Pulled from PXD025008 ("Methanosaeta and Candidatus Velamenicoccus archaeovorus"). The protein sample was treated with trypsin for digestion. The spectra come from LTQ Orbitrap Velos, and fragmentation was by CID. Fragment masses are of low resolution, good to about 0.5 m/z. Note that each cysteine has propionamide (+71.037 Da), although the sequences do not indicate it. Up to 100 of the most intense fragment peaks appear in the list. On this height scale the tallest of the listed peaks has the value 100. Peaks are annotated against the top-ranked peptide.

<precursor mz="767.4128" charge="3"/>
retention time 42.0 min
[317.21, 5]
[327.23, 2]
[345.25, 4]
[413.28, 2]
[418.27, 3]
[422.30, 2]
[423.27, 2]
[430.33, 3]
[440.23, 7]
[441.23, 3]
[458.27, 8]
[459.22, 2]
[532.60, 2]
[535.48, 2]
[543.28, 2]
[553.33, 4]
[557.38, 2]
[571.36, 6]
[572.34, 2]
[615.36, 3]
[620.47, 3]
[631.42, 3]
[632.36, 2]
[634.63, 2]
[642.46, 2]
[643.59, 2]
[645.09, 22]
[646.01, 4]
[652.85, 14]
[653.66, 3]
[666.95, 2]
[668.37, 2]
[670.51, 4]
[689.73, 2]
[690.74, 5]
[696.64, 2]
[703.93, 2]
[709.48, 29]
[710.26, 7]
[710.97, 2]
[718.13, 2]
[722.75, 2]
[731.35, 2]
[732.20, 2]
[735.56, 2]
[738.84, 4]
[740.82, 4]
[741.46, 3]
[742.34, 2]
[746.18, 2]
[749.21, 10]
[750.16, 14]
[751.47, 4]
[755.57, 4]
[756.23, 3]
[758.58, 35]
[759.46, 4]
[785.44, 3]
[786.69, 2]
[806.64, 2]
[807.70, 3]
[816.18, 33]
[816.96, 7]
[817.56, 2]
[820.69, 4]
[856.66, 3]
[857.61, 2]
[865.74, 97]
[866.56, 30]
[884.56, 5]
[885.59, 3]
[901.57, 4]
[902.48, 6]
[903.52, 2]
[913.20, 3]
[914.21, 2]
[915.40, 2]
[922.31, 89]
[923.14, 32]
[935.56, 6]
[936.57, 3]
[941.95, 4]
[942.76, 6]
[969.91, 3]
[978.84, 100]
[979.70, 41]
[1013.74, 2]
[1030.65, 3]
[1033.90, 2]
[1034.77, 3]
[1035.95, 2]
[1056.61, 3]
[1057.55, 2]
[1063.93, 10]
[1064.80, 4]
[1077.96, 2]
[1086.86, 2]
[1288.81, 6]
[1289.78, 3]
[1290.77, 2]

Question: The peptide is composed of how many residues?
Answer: 22 residues.

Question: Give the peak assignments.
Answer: y4 418.27; y6 +SD 620.47; y7 +E 749.21; y9 +DA 935.56; y12 +PQK 1288.81; y12^2+ 645.09; y14^2+ +VK 758.58; y15^2+ +D 816.18; y16^2+ +V 865.74; y17^2+ +I 922.31; y18^2+ +L 978.84; y18^3+ 652.85; y20^2+ +GI 1063.93; b4 345.25; b5 +L 458.27; b6 +I 571.36; b7 +V 670.51; b8 +D 785.44; b4-H2O 327.23; b5 isotope 459.22; b6 isotope 572.34; y9 isotope 936.57; y12 isotope 1289.78

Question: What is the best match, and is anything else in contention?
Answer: SSGILIVDVKPQKDAESDAISK (0.99)